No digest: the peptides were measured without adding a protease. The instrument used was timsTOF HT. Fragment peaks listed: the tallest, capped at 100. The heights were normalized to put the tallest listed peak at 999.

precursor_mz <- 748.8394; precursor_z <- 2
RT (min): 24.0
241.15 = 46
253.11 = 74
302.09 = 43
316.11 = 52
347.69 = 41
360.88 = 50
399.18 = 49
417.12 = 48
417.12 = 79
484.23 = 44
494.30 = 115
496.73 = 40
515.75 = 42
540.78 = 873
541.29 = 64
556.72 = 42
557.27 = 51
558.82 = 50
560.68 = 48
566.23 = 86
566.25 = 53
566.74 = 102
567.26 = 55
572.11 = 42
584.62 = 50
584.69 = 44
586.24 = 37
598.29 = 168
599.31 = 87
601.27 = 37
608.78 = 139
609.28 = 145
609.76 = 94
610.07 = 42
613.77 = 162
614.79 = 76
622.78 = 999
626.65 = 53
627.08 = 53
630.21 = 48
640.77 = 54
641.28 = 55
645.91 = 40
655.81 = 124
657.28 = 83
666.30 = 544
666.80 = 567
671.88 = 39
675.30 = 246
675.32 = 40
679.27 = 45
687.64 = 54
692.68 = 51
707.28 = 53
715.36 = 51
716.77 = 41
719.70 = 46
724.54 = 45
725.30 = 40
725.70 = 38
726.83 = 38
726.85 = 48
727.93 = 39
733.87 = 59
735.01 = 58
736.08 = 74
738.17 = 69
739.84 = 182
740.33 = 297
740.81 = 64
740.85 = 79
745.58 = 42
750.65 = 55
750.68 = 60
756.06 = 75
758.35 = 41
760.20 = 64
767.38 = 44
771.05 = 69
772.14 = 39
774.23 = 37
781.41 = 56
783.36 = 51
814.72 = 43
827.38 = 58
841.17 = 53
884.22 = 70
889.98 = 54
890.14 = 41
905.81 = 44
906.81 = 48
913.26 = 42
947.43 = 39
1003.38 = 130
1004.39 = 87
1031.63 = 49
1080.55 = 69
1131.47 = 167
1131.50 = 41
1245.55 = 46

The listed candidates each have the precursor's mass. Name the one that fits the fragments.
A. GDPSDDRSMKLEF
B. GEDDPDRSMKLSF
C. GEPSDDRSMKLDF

Best fit: B
b and y ions with a match: 1 for A, 13 for B and 3 for C.

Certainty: 99%
Identified fragments: [(253.11, "y2"), (302.09, "b3"), (417.12, "b4"), (494.30, "y4"), (540.78, "y9^2"), (566.25, "b10^2"), (598.29, "y10^2"), (613.77, "b11-18^2"), (622.78, "b11^2"), (655.81, "y11^2"), (657.28, "b12-18^2"), (666.30, "b12^2"), (666.80, "b12^2 iso1"), (739.84, "prec-18^2"), (740.33, "prec-17^2"), (1003.38, "b9"), (1080.55, "y9"), (1131.47, "b10")]